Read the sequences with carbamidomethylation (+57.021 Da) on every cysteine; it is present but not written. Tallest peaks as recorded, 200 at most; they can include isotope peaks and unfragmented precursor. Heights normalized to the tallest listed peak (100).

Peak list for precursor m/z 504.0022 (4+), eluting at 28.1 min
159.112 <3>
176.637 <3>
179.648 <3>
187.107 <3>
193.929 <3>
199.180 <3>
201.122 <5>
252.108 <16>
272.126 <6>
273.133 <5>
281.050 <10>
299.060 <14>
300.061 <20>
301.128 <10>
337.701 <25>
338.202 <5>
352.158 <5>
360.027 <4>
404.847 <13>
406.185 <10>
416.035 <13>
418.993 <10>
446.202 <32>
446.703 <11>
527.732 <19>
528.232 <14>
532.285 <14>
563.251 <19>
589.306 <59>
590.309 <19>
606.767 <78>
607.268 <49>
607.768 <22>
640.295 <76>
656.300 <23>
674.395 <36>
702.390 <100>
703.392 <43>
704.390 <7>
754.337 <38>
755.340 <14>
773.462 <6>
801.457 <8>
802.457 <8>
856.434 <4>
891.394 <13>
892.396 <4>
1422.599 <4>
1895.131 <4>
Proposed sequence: IRFDGLVSAYHNPHCAR
Probability: 0.99
Chemical formula: C88H133N29O24S; Monoisotopic mass: 2011.9799 Da; Error: -0.1 ppm; Matched intensity: 86%; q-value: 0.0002; Precursor neutral mass: 2011.980 Da
Peaks accounted for:
406.185,y3 +CAR
272.126,y4^2 +H
640.295,y5 +P
754.337,y6 +N
891.394,y7 +H
446.202,y7^2
527.732,y8^2 +Y
352.158,y8^3
563.251,y9^2 +A
606.767,y10^2 +S
404.847,y10^3
656.300,y11^2 +V
532.285,b4
589.306,b5 +G
702.390,b6 +L
801.457,b7 +V
674.395,a6
773.462,a7
159.112,int(VS-CO)
187.107,int(VS)
252.108,int(HN)
273.133,int(YH-CO)
301.128,int(YH)
446.703,y7^2 iso1
528.232,y8^2 iso1
590.309,b5 iso1
607.268,y10^2 iso1
607.768,y10^2 iso2
703.392,b6 iso1
704.390,b6 iso2
755.340,y6 iso1
802.457,b7 iso1
892.396,y7 iso1

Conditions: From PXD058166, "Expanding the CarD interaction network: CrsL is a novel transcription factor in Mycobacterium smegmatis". The sample was sourced from Mycolicibacterium smegmatis. Recorded for this sample: material: cells; genotype: CarD-FLAG; treatment: anhydrotetracycline induction; dose: 1 ng/mL anhydrotetracycline; time: stationary phase (24 h); medium: Middlebrook 7H9 with 0.2% glycerol and 0.05% Tween 80; extract: anti-FLAG immunoprecipitation eluate. The protease used was trypsin. Spectra were acquired by HCD fragmentation; the instrument was Orbitrap Fusion Lumos.